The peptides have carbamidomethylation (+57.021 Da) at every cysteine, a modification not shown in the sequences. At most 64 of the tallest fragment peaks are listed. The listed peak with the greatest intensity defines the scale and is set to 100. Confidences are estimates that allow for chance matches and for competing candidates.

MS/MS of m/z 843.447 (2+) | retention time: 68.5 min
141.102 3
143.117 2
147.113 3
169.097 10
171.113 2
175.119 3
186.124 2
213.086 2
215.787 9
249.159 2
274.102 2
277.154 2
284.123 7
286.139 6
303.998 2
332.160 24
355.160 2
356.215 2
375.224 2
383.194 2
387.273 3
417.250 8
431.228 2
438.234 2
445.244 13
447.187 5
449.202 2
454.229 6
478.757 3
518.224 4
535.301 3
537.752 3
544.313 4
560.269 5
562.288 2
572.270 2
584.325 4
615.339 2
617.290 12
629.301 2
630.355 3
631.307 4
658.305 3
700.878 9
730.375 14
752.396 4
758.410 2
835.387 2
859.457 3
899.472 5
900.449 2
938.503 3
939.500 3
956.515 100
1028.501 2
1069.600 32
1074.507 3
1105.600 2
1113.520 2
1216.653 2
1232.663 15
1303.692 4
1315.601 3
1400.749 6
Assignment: VADPAYLPTQQDVLR, probability 0.99
PTMs: none | Calculated monoisotopic mass: 1684.8784 Da | Bond coverage: 11 of 14 | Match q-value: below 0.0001 | Protein: Guanine nucleotide-binding protein subunit alpha (GNAQ, A0AAA9SWA2) | Residues: 167-181 | Organism: Bos taurus | Order not shown by the fragments: V1-A2, Q11-D12, V13-L14
Assignments:
141.102 3 internal PA-CO
143.117 2 a2
147.113 3 n/a
169.097 10 internal PA
171.113 2 b2
175.119 3 y1
186.124 2 n/a
213.086 2 internal DP
215.787 9 n/a
249.159 2 internal YL-CO
274.102 2 n/a
277.154 2 internal YL
284.123 7 internal ADP
286.139 6 b3
303.998 2 n/a
332.160 24 internal PAY
355.160 2 internal ADPA
356.215 2 n/a
375.224 2 n/a
383.194 2 b4
387.273 3 y3
417.250 8 n/a
431.228 2 n/a
438.234 2 n/a
445.244 13 internal PAYL
447.187 5 internal DPAY
449.202 2 n/a
454.229 6 b5
478.757 3 y8^2+
518.224 4 n/a
535.301 3 y9^2+
537.752 3 n/a
544.313 4 n/a
560.269 5 n/a
562.288 2 n/a
572.270 2 n/a
584.325 4 n/a
615.339 2 n/a
617.290 12 b6
629.301 2 n/a
630.355 3 y5
631.307 4 n/a
658.305 3 n/a
700.878 9 y12^2+
730.375 14 b7
752.396 4 n/a
758.410 2 y6
835.387 2 n/a
859.457 3 y7
899.472 5 n/a
900.449 2 n/a
938.503 3 y8-H2O
939.500 3 y8-NH3
956.515 100 y8
1028.501 2 n/a
1069.600 32 y9
1074.507 3 n/a
1105.600 2 n/a
1113.520 2 n/a
1216.653 2 n/a
1232.663 15 y10
1303.692 4 y11
1315.601 3 n/a
1400.749 6 y12

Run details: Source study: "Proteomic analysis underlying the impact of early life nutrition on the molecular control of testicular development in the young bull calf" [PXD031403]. The sample was taken from Bos taurus. Sample details: material: testes parenchyma. The proteins were cleaved with trypsin. Spectra were acquired by HCD fragmentation; the instrument was Q Exactive.